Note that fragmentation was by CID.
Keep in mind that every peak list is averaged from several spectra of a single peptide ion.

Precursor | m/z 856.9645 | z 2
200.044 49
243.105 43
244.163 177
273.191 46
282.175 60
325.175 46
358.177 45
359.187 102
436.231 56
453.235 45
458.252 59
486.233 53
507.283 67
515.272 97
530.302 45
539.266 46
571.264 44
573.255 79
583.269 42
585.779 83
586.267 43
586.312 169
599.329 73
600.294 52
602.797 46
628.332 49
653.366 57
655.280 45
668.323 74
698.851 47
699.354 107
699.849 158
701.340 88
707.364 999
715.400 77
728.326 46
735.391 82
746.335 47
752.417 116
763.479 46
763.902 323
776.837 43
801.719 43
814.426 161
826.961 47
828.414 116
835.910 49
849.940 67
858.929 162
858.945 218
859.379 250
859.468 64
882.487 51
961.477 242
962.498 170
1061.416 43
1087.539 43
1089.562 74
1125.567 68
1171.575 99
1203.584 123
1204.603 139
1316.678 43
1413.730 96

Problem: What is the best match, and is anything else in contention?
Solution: VSLPINQFLDAGVDPK
Confidence in the match: confident
Alternative assignments: none

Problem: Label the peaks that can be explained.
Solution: {"707.364": "y13^2+", "763.902": "y14^2+", "961.477": "y9", "244.163": "y2", "586.312": "y6", "814.426": "y8", "1204.603": "y11 isotope", "1203.584": "y11", "752.417": "b7", "359.187": "y3", "515.272": "y5", "1413.730": "y13", "701.340": "y7", "735.391": "b7-17", "1089.562": "y10", "282.175": "b3-18", "458.252": "y4", "882.487": "b8-17", "698.851": "y13-17^2+", "453.235": "internal-PINQ", "243.105": "internal-NQ", "1316.678": "y12"}

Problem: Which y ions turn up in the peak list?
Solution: y2, y3, y4, y5, y6, y7, y8, y9, y10, y11, y12, y13 and y14.